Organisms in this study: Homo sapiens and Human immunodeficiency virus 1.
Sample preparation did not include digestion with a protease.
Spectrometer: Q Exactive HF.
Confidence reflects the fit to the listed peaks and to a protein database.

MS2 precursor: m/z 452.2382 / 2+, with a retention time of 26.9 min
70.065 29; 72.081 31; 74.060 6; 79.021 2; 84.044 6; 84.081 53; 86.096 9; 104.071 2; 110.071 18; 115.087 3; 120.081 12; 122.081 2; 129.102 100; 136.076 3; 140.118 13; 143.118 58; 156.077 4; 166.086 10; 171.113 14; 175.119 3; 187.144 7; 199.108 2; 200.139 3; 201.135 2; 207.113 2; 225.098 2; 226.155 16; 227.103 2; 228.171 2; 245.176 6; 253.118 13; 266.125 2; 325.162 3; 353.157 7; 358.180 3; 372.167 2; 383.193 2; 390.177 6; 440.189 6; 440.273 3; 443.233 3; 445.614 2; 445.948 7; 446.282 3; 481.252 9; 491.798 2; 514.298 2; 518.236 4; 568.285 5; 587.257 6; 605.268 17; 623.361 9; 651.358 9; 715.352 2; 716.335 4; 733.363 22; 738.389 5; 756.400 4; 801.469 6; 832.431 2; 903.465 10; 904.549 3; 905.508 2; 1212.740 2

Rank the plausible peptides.
AVKSGAHSF (confidence 0.99)

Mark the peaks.
72.081 [Imm-V] | 84.081 [Imm-K-NH3] | 110.071 [Imm-H] | 120.081 [Imm-F] | 143.118 [a2] | 166.086 [y1] | 171.113 [b2] | 225.098 [internal-HS] | 228.171 [internal-VK] | 253.118 [y2] | 266.125 [internal-GAH] | 353.157 [internal-SGAH] | 358.180 [y7-H2O^2] | 372.167 [y3-H2O] | 390.177 [y3] | 443.233 [p-H2O^2] | 514.298 [b6] | 518.236 [y5] | 587.257 [y6-H2O] | 605.268 [y6] | 623.361 [a7] | 651.358 [b7] | 715.352 [y7-H2O] | 716.335 [y7-NH3] | 733.363 [y7] | 738.389 [b8] | 832.431 [y8] | 903.465 [p]

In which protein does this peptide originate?
Antigen peptide transporter 1 (TAP1, Q03518, Homo sapiens), residues 616 to 624.